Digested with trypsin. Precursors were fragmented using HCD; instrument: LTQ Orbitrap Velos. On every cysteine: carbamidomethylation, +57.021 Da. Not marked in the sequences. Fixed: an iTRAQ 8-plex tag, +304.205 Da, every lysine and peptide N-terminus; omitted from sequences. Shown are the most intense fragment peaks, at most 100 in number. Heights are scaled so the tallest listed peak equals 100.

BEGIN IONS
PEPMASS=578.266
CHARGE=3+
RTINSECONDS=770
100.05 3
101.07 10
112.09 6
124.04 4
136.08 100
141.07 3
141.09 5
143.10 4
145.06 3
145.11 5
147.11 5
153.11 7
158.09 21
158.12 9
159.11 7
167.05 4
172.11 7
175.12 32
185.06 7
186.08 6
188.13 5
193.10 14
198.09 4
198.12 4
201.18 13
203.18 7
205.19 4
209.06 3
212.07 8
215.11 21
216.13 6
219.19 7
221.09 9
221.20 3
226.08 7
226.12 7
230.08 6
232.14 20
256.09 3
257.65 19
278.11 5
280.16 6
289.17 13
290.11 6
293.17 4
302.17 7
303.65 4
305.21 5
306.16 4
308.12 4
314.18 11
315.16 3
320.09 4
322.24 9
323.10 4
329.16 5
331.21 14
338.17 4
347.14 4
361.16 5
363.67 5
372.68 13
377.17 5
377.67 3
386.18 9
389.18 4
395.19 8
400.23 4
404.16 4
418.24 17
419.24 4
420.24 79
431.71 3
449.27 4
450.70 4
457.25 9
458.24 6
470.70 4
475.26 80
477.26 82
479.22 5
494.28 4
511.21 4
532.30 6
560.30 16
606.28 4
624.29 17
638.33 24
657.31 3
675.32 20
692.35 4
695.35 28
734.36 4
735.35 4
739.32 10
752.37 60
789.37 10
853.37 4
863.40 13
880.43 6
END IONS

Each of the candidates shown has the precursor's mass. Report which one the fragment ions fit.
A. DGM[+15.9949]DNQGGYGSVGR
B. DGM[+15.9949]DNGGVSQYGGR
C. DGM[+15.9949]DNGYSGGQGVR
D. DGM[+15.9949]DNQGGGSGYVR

Candidate A: DGM[+15.9949]DNQGGYGSVGR.

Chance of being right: 0.99
Annotation: imm(Q) 101.07, imm(R-NH3) 112.09, imm(Y) 136.08, int(GS) 145.06, y1-NH3+ 158.09, y1+ 175.12, int(GY-CO) 193.10, y2-NH3+ 215.11, int(GY) 221.09, int(DN) 230.08, y2+ 232.14, int(GGY) 278.11, int(YGS-H2O) 290.11, intact tag 305.21, int(YGS) 308.12, y3-NH3+ 314.18, int(GM[+15.9949]D) 320.09, y3+ 331.21, y4-H2O+ 400.23, y4+ 418.24, y4+ iso1 419.24, b1+ 420.24, y9-H2O++ 431.71, a2+ 449.27, y5-H2O+ 457.25, y5-NH3+ 458.24, y5+ 475.26, b2+ 477.26, b3-CH4SO+ 560.30, b3-H2O+ 606.28, b3+ 624.29, y6+ 638.33, b4-CH4SO+ 675.32, y7+ 695.35, y8-H2O+ 734.36, y8-NH3+ 735.35, b4+ 739.32, y8+ 752.37, b5-CH4SO+ 789.37, b5+ 853.37, y9-NH3+ 863.40, y9+ 880.43